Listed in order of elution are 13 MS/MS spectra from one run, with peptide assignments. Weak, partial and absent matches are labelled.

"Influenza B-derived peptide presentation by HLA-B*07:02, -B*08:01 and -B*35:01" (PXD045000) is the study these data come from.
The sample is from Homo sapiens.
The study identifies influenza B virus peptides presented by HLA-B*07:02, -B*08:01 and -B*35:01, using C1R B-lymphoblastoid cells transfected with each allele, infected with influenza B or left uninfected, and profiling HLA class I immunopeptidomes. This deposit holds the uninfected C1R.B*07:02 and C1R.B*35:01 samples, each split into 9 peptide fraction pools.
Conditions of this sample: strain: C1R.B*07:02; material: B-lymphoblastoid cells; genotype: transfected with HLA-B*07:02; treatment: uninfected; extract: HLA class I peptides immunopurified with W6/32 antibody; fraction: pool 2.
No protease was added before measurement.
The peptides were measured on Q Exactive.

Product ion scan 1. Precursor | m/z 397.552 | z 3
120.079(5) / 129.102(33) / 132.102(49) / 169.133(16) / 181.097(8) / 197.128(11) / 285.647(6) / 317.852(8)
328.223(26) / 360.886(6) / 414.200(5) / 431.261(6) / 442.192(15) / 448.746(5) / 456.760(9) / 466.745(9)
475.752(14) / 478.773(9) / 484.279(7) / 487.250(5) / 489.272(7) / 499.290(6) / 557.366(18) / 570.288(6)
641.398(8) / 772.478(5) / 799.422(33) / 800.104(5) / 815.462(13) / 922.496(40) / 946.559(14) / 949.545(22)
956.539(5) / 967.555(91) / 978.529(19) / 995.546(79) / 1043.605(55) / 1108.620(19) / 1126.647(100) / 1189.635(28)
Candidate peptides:
#1 M(+15.99)PSSSKTKPVL 99%
Peak annotations:
132.102 y1
181.097 b2-CH4SO
328.223 y3
442.192 b5-CH4SO
487.250 int. PSSSK
557.366 y5
570.288 b6-CH4SO
772.478 y7
946.559 y9
995.546 b10-CH4SO
1043.605 y10

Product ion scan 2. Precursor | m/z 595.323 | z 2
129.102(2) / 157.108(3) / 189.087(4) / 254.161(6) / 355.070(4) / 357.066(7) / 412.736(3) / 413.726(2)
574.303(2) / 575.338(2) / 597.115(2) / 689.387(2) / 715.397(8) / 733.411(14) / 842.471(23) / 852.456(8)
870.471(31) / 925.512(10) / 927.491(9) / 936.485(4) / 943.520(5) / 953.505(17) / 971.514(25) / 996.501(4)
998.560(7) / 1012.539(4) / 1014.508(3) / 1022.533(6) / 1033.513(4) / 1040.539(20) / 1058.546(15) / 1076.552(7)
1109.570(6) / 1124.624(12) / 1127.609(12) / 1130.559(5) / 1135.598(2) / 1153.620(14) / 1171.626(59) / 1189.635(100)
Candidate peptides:
#1 RPHLAGTHTSL 99%
Peak annotations:
254.161 b2
575.338 b5
715.397 b7-H2O
733.411 b7
842.471 a8
852.456 b8-H2O
870.471 b8
936.485 y9
943.520 a9
953.505 b9-H2O
971.514 b9
1040.539 b10-H2O
1058.546 b10
1189.635 p

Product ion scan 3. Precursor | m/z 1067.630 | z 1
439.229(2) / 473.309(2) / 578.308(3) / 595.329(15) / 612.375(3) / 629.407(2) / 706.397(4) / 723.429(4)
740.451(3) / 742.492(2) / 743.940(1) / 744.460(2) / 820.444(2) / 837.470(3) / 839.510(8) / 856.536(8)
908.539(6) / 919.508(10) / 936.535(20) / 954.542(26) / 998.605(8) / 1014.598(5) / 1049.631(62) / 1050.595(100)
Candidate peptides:
#1 NPNLRKNVL 99%
Peak annotations:
439.229 b4
473.309 y4
578.308 b5-NH3
595.329 b5
612.375 y5-NH3
629.407 y5
706.397 b6-NH3
723.429 b6
742.492 y6
820.444 b7-NH3
837.470 b7
839.510 y7-NH3
856.536 y7
908.539 a8
919.508 b8-NH3
936.535 b8
1049.631 p-H2O
1050.595 p-NH3

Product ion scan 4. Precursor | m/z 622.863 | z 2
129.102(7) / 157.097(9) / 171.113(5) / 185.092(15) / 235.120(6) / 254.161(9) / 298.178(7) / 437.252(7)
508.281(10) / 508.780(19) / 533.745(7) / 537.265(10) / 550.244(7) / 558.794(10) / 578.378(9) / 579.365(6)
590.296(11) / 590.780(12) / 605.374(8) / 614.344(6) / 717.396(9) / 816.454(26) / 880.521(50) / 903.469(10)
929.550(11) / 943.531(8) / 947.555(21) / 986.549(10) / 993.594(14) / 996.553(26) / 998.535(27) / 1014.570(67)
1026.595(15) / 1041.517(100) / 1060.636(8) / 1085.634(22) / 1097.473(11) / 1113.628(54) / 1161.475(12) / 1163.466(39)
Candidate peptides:
#1 SPISNKSTKAVL 90%
Peak annotations:
157.097 a2
185.092 b2
298.178 b3
614.344 p-NH3++
929.550 y9-H2O
943.531 b9
947.555 y9
996.553 b10-H2O
1014.570 b10
1060.636 y10
1085.634 a11
1113.628 b11

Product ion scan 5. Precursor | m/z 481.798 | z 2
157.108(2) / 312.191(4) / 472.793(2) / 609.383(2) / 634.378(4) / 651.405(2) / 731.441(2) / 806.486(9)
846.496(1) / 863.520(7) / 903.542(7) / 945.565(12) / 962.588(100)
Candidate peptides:
#1 RPALGRPPV 65%
#2 RGAPRLPPV 25%
Peak annotations (first sequence):
312.191 y3
472.793 p-H2O++
634.378 b6-NH3
651.405 b6
731.441 b7-NH3
806.486 y8
962.588 p

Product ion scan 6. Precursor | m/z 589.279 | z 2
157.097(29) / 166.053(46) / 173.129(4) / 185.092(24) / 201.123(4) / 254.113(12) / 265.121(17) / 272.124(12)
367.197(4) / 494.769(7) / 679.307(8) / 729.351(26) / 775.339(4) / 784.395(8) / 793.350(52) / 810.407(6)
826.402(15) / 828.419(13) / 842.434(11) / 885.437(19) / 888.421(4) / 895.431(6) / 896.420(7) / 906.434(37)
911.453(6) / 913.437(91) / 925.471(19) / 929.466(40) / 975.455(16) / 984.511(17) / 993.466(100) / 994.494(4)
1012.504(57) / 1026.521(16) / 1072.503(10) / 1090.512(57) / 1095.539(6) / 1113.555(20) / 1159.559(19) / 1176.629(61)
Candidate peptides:
#1 SPSLNREEVM(+15.99) 99%
Peak annotations:
157.097 a2
166.053 y1
185.092 b2
201.123 y2-CH4SO
254.113 b3-H2O
265.121 y2
272.124 b3
367.197 b4-H2O
679.307 y5
729.351 y6-CH4SO
775.339 y6-H2O
784.395 b7
793.350 y6
842.434 y7-CH4SO
885.437 a8
888.421 y7-H2O
895.431 b8-H2O
906.434 y7
913.437 b8
929.466 y8-CH4SO
975.455 y8-H2O
984.511 a9
993.466 y8
994.494 b9-H2O
1012.504 b9
1026.521 y9-CH4SO
1072.503 y9-H2O
1090.512 y9

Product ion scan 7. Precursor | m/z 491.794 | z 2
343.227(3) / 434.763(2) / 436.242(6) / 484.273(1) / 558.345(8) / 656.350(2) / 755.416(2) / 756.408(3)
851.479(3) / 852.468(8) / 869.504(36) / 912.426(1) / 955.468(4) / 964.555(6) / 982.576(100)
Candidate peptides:
#1 IPVDLAELL 90%
Peak annotations:
558.345 y5
851.479 b8
869.504 y8
982.576 p

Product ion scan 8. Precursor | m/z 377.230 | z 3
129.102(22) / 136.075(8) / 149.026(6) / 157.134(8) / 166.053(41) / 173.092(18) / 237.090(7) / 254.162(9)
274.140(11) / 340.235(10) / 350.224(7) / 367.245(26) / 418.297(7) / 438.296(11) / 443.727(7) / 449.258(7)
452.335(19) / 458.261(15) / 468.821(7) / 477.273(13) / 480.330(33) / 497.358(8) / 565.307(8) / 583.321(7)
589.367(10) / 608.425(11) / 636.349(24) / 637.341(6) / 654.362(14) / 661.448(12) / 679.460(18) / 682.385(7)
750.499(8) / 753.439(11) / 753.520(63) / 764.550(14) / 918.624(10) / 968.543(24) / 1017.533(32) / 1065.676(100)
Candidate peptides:
#1 RPLLKAITAM(+15.99) 99%
Peak annotations:
166.053 y1
173.092 y2-CH4SO
237.090 y2
254.162 b2
274.140 y3-CH4SO
340.235 b6++
367.245 b3
438.296 b8-H2O++
452.335 a4
458.261 y5-CH4SO
480.330 b4
608.425 b5
661.448 b6-H2O
679.460 b6

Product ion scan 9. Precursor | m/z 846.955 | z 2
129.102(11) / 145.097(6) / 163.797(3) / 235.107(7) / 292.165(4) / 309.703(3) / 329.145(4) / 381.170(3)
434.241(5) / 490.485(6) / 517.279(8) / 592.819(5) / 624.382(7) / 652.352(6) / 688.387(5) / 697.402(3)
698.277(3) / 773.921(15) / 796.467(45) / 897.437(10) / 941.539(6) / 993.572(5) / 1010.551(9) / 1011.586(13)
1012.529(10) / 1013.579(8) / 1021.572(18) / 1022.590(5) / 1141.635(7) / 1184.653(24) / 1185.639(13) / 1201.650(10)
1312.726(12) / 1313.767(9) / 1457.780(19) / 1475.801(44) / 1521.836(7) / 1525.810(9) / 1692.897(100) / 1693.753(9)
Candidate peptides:
#1 ATPAVRTVPQYKYAAG 90%
Peak annotations:
145.097 a2
235.107 int. YA
292.165 int. YK
381.170 y4
434.241 int. KYAA
517.279 int. PQYK
592.819 b11++
624.382 int. PAVRTV
697.402 b7
773.921 b14++
796.467 b8
897.437 y8
1021.572 b10
1184.653 b11
1312.726 b12
1457.780 b13-H2O
1475.801 b13
1692.897 p

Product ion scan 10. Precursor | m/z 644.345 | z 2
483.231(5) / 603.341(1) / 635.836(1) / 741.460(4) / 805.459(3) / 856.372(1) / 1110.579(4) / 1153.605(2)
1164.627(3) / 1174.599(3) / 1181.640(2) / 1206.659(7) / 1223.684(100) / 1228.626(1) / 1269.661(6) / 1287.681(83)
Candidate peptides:
#1 RPNDSRM(+15.99)LVAL 60%
Peak annotations:
483.231 b4
635.836 p-NH3++
741.460 y7-CH4SO
805.459 y7
856.372 b7-NH3
1287.681 p

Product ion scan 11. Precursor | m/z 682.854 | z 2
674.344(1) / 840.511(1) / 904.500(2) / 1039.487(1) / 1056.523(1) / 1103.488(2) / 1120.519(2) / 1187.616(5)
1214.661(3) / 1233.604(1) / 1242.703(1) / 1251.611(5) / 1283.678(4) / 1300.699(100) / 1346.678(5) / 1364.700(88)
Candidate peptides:
#1 APYERRAM(+15.99)ELL 90%
Peak annotations:
674.344 p-NH3++
840.511 y7-CH4SO
904.500 y7
1056.523 b9-CH4SO
1103.488 b9-NH3
1120.519 b9
1233.604 b10
1364.700 p

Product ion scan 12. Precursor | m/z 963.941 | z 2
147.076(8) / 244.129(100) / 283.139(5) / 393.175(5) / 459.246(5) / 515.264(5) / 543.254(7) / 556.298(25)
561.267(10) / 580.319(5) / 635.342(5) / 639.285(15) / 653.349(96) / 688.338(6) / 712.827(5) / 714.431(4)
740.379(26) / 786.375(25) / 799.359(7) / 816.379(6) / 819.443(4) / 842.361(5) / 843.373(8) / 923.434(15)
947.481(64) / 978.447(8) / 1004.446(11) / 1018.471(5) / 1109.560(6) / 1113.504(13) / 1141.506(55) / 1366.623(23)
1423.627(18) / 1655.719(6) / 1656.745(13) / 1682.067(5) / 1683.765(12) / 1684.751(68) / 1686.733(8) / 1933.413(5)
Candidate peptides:
#1 HGPSPYPQGGYPQGPYPQ 90%
Peak annotations:
147.076 y1
244.129 y2
283.139 int. PQG
543.254 int. PYPQG
561.267 y5
639.285 b6
786.375 y7
978.447 b10
1113.504 a11
1141.506 b11
1366.623 b13
1423.627 b14
1683.765 b16

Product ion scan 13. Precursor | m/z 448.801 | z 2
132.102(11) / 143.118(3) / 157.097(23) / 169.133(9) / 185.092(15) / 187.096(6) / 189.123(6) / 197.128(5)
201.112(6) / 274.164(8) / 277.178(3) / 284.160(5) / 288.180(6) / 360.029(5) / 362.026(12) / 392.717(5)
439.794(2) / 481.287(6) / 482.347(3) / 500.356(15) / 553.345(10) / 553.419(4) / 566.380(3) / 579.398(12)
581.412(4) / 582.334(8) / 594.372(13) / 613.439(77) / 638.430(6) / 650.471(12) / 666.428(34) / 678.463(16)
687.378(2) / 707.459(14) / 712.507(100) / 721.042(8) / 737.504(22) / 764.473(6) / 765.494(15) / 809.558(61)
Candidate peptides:
#1 SPVLRLVL 98%
Peak annotations:
132.102 y1
157.097 a2
169.133 int. PV-CO
185.092 b2
197.128 int. PV
277.178 b5++
284.160 b3
439.794 p-H2O++
482.347 y4-H2O
500.356 y4
553.345 b5
579.398 int. PVLRL
613.439 y5
638.430 a6
666.428 b6
678.463 int. PVLRLV
712.507 y6
737.504 a7
765.494 b7
809.558 y7